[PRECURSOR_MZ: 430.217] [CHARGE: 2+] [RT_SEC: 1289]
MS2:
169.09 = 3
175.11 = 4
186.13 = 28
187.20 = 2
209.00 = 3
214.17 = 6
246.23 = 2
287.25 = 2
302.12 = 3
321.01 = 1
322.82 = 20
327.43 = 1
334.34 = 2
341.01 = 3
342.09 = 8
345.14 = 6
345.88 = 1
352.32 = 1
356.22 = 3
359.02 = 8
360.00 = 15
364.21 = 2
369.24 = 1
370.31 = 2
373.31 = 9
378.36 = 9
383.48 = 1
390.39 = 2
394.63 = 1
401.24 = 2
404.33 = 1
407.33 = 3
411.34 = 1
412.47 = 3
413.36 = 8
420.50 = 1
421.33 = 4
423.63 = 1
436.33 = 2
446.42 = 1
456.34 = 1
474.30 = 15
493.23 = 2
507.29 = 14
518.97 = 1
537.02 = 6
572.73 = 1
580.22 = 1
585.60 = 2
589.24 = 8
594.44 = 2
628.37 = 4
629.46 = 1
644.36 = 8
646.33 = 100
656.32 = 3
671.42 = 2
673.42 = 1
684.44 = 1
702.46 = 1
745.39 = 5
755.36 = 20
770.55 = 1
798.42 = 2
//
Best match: NVGDEVAR (confidence 0.99)
Formula: C34H58N12O14
Calculated mass: 858.4195 Da
Explained intensity: 50%
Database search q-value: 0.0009
Measured neutral mass: 858.419 Da
Order not fixed by the main ion series: none
Interpreted peaks: 175.11 = y1 +R, 246.23 = y2 +A, 345.14 = y3 +V, 474.30 = y4 +E, 589.24 = y5 +D, 646.33 = y6 +G, 745.39 = y7 +V, 373.31 = y7^2+, 214.17 = b2 +NV, 628.37 = y6-H2O, 186.13 = a2, 421.33 = parent-H2O^2+, 629.46 = y6-H2O M+1

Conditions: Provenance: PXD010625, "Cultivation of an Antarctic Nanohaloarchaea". Conditions of this sample: run type: fraction series; organism: Candidatus Nanohaloarchaeum antarcticus with Halorubrum lacusprofundi (enrichment co-culture); material: cells (whole cell protein extract); extract: SDS-PAGE gel slice, in-gel trypsin digest; fraction: gel slice 95-175 kDa. Protease for the digest: trypsin. Instrument of acquisition: Orbitrap Fusion Lumos. Fragment masses are of low resolution, good to about 0.5 m/z.